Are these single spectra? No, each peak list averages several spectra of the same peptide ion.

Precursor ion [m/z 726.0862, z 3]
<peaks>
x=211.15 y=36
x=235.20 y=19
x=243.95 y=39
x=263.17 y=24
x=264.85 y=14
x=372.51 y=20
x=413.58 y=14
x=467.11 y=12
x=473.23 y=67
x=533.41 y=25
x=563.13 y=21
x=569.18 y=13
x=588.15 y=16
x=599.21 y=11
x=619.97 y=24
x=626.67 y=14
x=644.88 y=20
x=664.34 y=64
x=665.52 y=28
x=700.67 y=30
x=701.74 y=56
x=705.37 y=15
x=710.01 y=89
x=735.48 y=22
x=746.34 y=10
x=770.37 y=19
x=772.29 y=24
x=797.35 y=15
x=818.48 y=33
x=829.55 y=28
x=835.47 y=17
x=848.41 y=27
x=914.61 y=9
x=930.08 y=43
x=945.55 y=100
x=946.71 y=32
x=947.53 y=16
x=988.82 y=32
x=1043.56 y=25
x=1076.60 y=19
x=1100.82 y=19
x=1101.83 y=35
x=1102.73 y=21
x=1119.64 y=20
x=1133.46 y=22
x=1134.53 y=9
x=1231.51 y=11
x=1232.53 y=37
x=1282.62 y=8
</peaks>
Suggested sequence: KVAIVGL(+6)GWLGMPLAMSLSAR 0.90
Modifications: a heavy SILAC label on L7; Molecular formula: C93[13C]6H168N26O24S2; Calculated monoisotopic mass: 2175.2368 Da; Cleavages seen: 7 of 20
Peak assignments:
533.41 y5
664.34 y6
735.48 y7
848.41 y8
945.55 y9
473.23 y9 2+
1076.60 y10
1133.46 y11
1043.56 b10
1100.82 b11
211.15 b2-NH3
665.52 y6 isotope
946.71 y9 isotope
1134.53 y11 isotope

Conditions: Material from Escherichia coli was analysed. Fragment ions were generated by HCD. Fragment tolerance: 0.5 m/z.